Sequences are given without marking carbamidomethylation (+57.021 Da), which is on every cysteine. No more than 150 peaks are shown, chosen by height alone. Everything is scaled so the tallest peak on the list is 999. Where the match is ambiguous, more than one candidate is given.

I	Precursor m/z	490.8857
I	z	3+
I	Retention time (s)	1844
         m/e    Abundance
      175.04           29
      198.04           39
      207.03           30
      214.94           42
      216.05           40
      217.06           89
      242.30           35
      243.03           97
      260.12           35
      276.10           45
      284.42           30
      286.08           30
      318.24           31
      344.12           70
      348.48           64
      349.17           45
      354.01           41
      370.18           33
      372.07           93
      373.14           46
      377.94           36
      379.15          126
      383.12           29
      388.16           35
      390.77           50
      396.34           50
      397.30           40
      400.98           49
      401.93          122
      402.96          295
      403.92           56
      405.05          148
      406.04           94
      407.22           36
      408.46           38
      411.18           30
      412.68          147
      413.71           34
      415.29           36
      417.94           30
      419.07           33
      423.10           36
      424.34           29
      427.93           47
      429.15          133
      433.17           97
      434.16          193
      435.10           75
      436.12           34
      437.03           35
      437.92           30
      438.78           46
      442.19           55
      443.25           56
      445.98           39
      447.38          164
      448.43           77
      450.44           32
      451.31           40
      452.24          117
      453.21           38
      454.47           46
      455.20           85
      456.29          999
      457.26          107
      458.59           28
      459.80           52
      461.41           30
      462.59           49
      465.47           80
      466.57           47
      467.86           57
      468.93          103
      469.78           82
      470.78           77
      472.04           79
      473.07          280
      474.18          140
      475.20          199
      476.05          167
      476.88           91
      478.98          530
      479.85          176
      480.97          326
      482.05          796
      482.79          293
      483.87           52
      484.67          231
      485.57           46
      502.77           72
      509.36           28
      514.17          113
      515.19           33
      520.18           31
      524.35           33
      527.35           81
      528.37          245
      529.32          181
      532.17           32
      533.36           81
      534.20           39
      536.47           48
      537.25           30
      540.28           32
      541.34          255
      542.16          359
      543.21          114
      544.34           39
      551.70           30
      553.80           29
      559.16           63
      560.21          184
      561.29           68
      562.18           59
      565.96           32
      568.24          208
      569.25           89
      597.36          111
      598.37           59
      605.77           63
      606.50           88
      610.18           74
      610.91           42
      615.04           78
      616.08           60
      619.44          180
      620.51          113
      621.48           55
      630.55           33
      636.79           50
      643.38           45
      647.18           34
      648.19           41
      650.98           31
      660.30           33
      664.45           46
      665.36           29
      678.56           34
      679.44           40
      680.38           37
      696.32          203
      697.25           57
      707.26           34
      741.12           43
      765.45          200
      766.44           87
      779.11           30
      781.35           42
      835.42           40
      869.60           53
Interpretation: EMEGLSQQYEEK
Confidence in the match: 99%
Modified residues: none
Molecular formula: C61H95N15O25S
Precursor mass error: +0.6 ppm
Share of listed intensity explained: 25%
Bonds covered: 7 of 11
From protein: Myosin-11 (Myh11, O08638)
Fragment matches: y2 = 276.10; y3 = 405.05; y4 = 568.24; y5 = 696.32; y6 2+ = 412.68; y7 2+ = 456.29; y9 2+ = 541.34; b5 = 560.21; b8 2+ = 452.24; b2-H2O = 243.03; b3-H2O = 372.07; b4-H2O = 429.15; b5-H2O = 542.16; b7-H2O 2+ = 379.15; b5-H2O 13C = 543.21; b5 13C = 561.29; y4 13C = 569.25; y5 13C = 697.25

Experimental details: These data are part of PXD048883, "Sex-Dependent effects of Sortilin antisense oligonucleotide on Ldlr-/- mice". This sample is of Mus musculus origin. Sample conditions: material: aortic arch; genotype: Ldlr knockout; medium: high-fat diet; time: 15 weeks of treatment; treatment: control antisense oligonucleotide (ASO-CT). Proteins were subjected to digestion with trypsin. MS/MS on Orbitrap Fusion Lumos, fragmentation by CID. MS2 resolution: low (0.5 m/z tolerance).